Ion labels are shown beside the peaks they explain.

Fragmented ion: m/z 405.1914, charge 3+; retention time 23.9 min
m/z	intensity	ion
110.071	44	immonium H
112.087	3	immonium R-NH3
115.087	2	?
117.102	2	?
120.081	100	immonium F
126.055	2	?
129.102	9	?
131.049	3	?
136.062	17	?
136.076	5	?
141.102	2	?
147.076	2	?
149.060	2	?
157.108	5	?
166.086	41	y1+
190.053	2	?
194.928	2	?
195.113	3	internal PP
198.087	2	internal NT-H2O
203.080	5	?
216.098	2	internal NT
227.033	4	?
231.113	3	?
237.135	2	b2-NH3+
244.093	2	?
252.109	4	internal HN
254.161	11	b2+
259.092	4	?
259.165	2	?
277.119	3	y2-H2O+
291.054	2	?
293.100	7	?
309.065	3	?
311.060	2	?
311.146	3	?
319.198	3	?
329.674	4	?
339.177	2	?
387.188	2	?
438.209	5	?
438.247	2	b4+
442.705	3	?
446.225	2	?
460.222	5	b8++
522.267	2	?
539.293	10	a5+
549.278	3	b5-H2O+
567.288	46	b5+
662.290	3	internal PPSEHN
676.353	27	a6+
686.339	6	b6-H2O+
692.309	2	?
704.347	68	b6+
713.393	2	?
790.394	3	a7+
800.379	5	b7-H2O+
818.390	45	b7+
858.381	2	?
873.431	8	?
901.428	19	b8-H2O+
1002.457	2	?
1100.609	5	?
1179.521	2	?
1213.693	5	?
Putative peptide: RPPSEHNTEF (confidence 99%)
Mods: none
Chemical formula: C52H76N16O18
Theoretical neutral mass: 1212.5523 Da
Mass error: +0.0 ppm
Intensity explained: 76%
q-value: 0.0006
Taxon: Homo sapiens

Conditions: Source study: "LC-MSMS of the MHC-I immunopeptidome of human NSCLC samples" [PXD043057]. Sampled organism(s): Homo sapiens. Sample conditions: material: lung tumor tissue; clinical group: non-small cell lung carcinoma; extract: MHC class I immunoprecipitation (W6/32), eluted peptides. Enzyme: none (no digestion step). What were the spectra measured on? orbitrap.